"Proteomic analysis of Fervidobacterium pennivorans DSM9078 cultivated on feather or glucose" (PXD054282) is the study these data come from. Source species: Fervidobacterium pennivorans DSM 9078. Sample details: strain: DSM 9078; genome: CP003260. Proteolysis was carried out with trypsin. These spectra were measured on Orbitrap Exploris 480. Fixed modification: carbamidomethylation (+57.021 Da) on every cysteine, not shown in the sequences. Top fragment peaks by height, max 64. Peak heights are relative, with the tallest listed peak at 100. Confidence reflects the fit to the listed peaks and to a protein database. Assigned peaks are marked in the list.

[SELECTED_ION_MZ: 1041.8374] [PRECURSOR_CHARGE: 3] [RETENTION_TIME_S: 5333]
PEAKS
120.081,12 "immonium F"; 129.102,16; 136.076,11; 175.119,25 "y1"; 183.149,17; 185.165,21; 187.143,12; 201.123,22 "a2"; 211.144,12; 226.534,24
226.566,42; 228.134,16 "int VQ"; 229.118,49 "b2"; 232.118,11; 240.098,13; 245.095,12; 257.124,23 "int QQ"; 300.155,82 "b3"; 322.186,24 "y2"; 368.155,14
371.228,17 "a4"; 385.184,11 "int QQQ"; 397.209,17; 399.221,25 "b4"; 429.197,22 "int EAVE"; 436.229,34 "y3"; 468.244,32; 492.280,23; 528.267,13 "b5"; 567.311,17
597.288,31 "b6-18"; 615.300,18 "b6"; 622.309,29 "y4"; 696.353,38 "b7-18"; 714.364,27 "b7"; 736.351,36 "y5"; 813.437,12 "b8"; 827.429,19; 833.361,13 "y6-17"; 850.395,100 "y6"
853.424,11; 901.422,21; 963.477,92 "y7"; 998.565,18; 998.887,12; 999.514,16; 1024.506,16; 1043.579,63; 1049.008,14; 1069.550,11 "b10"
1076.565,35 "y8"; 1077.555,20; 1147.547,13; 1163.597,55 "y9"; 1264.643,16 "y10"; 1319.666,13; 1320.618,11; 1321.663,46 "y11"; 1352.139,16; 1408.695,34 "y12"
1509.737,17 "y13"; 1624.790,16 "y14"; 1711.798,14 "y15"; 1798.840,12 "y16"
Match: VEAVESVVQQQQSSDTSGTSLLNNWNFR
Certainty: almost certain, 99%
Could also be: none found
Mods: none
Elemental formula: C132H207N39O49
Share of listed intensity explained: 65%
Bond coverage: 24 of 27
Protein match: Beta-glucanase/beta-glucan synthetase (Ferpe_0450, H9UAP7)
Protein's organism: Fervidobacterium pennivorans
Order taken from the database: V1-E2